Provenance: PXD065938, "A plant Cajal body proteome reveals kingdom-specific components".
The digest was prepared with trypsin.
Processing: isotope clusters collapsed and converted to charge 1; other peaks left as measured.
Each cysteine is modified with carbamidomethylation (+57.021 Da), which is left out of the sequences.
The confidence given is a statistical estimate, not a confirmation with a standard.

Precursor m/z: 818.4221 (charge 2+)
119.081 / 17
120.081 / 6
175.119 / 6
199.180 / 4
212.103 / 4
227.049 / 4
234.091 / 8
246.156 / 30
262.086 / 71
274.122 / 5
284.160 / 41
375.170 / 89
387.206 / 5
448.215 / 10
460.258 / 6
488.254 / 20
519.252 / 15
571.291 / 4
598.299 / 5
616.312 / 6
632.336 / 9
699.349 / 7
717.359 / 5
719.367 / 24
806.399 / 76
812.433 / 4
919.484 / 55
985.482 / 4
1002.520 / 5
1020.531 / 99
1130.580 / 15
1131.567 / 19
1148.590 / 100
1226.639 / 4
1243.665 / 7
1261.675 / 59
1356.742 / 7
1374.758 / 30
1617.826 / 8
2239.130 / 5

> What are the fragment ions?
y1	175.119
y2	246.156
y4	448.215
y5	519.252
y6	632.336
y7	719.367
y8	806.399
y9	919.484
y10	1020.531
y11	1148.590
y12	1261.675
y13	1374.758
b2	262.086
b3	375.170
b4	488.254
b5	616.312
b6	717.359
y10-H2O	1002.520
y11-H2O	1130.580
y11-NH3	1131.567
y12-H2O	1243.665
y13-H2O	1356.742
b5-H2O	598.299
b6-H2O	699.349
b7-H2O	812.433
a2	234.091
a4	460.258
internal CL	274.122
internal CLL	387.206

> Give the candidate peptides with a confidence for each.
TCLLQTLSSLASDAR
Match probability: 99%

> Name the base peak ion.
It is y11 at m/z 1148.590: the last 11 residues (QTLSSLASDAR), charge 1+.

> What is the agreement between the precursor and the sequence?
The theoretical m/z is 818.4222, which gives an error of -0.1 ppm.

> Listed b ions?
b2, b3, b4, b5 and b6.

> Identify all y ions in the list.
y1, y2, y4, y5, y6, y7, y8, y9, y10, y11, y12 and y13.